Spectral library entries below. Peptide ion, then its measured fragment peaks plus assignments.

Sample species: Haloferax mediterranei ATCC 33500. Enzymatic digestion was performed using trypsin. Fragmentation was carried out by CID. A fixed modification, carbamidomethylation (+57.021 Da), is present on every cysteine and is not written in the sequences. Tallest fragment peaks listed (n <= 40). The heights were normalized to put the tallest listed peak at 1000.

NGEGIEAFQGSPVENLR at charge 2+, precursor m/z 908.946
84.080: 441
86.095: 499 [Imm-L/I]
127.085: 558
144.114: 452
169.135: 398
172.070: 581 [b2]
175.118: 282 [y1]
226.158: 261
243.179: 304
271.180: 440 [y2-NH3]
272.088: 259
314.168: 252 [int. IEA]
358.133: 352 [b4]
402.248: 439 [y3]
425.211: 593
443.224: 570
510.306: 253
531.289: 467 [y4]
538.293: 311
555.319: 271
556.327: 406
600.262: 453 [b6]
648.344: 281
653.279: 312 [b7-H2O]
671.288: 373 [b7]
727.409: 1000 [y6]
814.434: 383 [y7]
823.410: 341 [y15^2+]
871.461: 763 [y8]
900.932: 363
999.516: 728 [y9]
1063.065: 264
1064.054: 447
1084.559: 453
1085.065: 960
1146.591: 264 [y10]
1206.158: 262
1217.626: 273 [y11]
1227.657: 280
1346.650: 387 [y12]
Chance of being right: 0.99

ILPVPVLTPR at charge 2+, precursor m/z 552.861
70.064: 221 [Imm-P]
71.066: 43 [Imm-P M+1]
72.080: 99 [Imm-V]
86.096: 351 [Imm-L/I]
120.080: 50
130.050: 41
143.117: 96
157.061: 41
158.092: 46 [y1-NH3]
169.133: 415 [int. PV-CO]
171.074: 39
197.128: 456 [int. PV]
199.181: 270 [a2]
227.174: 327 [b2]
242.152: 44
313.190: 37
324.228: 113 [b3]
341.715: 624 [y6^2+]
343.008: 37
345.006: 44
383.045: 89
423.295: 47 [b4]
427.222: 52
439.775: 1000 [y8^2+]
443.268: 88
452.245: 36
489.159: 41
496.319: 91 [y9^2+]
503.222: 43
528.571: 41
530.170: 59
532.920: 35
547.622: 41
585.370: 61 [y5]
631.346: 86
682.421: 663 [y6]
781.500: 36 [y7]
878.542: 263 [y8]
915.874: 42
932.483: 42
Chance of being right: 0.99